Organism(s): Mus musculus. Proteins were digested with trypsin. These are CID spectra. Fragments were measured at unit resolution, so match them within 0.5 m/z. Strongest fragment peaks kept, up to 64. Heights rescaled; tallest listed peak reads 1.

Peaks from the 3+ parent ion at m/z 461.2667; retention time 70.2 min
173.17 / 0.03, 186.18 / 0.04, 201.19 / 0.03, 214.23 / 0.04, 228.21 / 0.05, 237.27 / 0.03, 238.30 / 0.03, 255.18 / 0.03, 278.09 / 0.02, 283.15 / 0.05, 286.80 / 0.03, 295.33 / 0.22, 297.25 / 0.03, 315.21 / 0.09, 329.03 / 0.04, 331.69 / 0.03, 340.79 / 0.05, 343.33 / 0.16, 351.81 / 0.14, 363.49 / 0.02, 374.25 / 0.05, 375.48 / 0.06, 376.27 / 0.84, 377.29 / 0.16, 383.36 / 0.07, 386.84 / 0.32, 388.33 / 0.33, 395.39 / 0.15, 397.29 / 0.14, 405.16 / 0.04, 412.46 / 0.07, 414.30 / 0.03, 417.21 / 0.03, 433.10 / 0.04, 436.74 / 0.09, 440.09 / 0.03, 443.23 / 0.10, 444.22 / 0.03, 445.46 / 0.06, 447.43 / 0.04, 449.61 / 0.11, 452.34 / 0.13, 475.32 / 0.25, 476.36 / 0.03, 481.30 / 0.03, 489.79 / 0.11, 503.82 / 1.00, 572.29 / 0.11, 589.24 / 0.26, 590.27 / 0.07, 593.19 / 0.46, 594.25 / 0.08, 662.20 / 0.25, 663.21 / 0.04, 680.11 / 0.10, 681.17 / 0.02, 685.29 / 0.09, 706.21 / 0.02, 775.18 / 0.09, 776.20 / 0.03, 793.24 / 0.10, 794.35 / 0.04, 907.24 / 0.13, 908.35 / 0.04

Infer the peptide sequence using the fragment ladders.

Charge 3+ and m/z 461.2667 put the neutral mass of the precursor at 1380.778 Da.

The y series is read from the C-terminus and starts from water plus a proton (19.018):
y1 376.27: +357.25 = K(+229.16)
y2 475.32: +99.05 = V
y3 589.24: +113.92 = N
End of the y ladder to MH+: 792.55 = a gap of unknown composition

We read the b series from the N-terminus, starting from a proton (1.007):
b 593.19: +592.18 = a gap of unknown composition
b 680.11: +86.92 = S
b 793.24: +113.13 = L/I
b 907.24: +114.00 = N
Last b ion to whole peptide (MH+, less water): 456.53 = possibly K(+229.16) + V (order not shown)

These steps get as far as [592.18 Da]SLNVK(+229.16), leaving the gaps open. Any L could be I.

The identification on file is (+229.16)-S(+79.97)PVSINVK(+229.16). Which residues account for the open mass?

(+229.16)-S(+79.97)PV accounts for the 592.18 gap (calc. 592.282).
Whole peptide: calculated 1380.778 Da, measured 1380.778.

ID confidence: 98%
Ion assignments: 295.33 is y3^2; 351.81 is y4^2; 376.27 is y1; 377.29 is y1+i; 388.33 is b5-H2O^2; 395.39 is y5^2; 397.29 is b5^2; 405.16 is b6-H3PO4^2; 475.32 is y2; 476.36 is y2+i; 503.82 is b7^2; 572.29 is y3-NH3; 589.24 is y3; 590.27 is y3+i; 593.19 is b3; 594.25 is b3+i; 662.20 is b4-H2O; 663.21 is b4-H2O+i; 680.11 is b4; 681.17 is b4+i; 685.29 is y4-NH3; 793.24 is b5; 794.35 is b5+i; 907.24 is b6